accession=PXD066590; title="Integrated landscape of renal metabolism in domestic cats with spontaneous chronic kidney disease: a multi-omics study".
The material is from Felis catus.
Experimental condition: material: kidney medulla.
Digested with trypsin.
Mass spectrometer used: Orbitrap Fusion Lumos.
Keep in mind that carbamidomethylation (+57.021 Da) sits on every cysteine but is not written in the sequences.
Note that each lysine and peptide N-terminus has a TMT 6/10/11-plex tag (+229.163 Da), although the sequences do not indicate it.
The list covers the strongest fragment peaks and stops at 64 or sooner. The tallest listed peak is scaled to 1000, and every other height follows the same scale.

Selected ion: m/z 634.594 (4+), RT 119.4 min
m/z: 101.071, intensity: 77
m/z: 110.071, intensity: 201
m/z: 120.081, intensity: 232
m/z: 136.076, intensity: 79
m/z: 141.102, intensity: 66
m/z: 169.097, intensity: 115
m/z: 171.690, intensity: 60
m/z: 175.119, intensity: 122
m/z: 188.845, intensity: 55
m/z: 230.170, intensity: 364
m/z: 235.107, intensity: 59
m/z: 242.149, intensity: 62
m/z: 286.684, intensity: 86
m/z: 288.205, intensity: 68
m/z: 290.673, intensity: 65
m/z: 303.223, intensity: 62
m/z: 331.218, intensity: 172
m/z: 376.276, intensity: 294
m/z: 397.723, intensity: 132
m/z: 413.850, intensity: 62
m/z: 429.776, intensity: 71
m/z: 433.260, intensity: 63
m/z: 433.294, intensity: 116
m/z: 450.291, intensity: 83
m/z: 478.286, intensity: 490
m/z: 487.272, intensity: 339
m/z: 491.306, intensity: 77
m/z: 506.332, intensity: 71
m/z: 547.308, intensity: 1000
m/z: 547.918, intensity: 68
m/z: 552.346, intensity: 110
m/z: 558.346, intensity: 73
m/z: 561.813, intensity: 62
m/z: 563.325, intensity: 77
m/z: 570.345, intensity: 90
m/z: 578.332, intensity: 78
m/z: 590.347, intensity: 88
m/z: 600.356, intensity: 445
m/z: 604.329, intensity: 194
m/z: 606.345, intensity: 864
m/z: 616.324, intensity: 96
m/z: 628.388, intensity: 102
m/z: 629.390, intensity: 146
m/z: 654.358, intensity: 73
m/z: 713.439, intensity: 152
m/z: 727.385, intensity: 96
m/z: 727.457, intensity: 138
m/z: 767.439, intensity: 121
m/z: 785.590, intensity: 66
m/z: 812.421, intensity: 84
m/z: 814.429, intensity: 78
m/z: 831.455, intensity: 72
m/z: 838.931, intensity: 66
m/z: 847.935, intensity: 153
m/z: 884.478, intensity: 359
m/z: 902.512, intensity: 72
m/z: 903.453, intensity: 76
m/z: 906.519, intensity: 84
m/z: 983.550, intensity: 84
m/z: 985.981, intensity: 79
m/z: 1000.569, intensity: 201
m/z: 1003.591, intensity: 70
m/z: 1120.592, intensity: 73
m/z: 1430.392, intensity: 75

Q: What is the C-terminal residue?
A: Arginine [R].

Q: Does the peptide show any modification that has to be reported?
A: No, none.

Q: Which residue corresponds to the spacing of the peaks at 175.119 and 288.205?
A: The residue matching the gap of 113.086 is leucine or isoleucine (L/I), residue mass 113.084.

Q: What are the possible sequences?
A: QEILQASSELSHVHIQSMLR (secure)

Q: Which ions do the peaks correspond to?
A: 101.07 [immonium Q], 110.07 [immonium H], 175.12 [y1], 230.17 [tag ion], 288.21 [y2], 487.27 [b2], 600.36 [b3], 616.32 [y5-H2O], 713.44 [b4], 812.42 [y14++], 838.93 [y15-H2O++], 847.94 [y15++], 884.48 [y7], 903.45 [y16-NH3++], 983.55 [y8]

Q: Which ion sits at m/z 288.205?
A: At m/z 288.205 the ion is y2, which denotes the last 2 residues (LR), charge 1+.

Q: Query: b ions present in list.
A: b2, b3 and b4.

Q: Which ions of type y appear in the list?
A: y1, y2, y7, y8, y14 and y15.

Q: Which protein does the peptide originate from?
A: acetyl-CoA carboxylase (ACACB, A0ABI8AE72), residues 2339 to 2358.